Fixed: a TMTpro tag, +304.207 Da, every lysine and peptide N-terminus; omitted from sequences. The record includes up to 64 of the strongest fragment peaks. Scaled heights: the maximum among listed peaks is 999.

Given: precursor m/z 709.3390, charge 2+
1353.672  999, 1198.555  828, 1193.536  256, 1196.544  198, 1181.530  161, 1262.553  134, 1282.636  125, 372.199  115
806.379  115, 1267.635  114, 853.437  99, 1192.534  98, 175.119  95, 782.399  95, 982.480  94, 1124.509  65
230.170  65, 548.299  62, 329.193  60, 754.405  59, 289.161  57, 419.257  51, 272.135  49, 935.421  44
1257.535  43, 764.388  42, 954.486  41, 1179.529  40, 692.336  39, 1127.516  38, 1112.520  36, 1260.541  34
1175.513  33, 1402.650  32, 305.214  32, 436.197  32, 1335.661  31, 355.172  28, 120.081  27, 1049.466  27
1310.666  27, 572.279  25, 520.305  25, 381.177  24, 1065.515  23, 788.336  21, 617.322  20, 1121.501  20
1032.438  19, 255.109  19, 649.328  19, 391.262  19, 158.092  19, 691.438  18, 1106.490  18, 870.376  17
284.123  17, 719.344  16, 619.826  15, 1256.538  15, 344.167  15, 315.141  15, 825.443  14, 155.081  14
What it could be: {"NESFAEM[+15.9949]NR": "very strong"}
Modifications: oxidation on M7 | Chemical formula: C52[13C]7H93N15[15N]2O21S | Cleavages seen: 7 of 8 | Protein's organism: Mus musculus
Peak labels: [(120.081, "imm. F"), (158.092, "y1-17"), (175.119, "y1"), (272.135, "y2-17"), (289.161, "y2"), (305.214, "whole tag"), (372.199, "y3-64"), (391.262, "a1"), (419.257, "b1"), (436.197, "y3"), (520.305, "a2"), (548.299, "b2"), (572.279, "y5-64"), (617.322, "b3-18"), (719.344, "y6-64"), (754.405, "a4"), (764.388, "b4-18"), (782.399, "b4"), (806.379, "y7-64"), (825.443, "a5"), (853.437, "b5"), (870.376, "y7"), (935.421, "y8-64"), (954.486, "a6"), (982.480, "b6"), (1065.515, "b7-64")]

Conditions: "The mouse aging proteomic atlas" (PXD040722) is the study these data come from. The sample was obtained from Mus musculus. The sample: strain: C57BL/6J; genotype: wild type; mixed in run: ages 6, 15, 24 and 30 months. Protease used: trypsin. Instrument used: Orbitrap Fusion Lumos.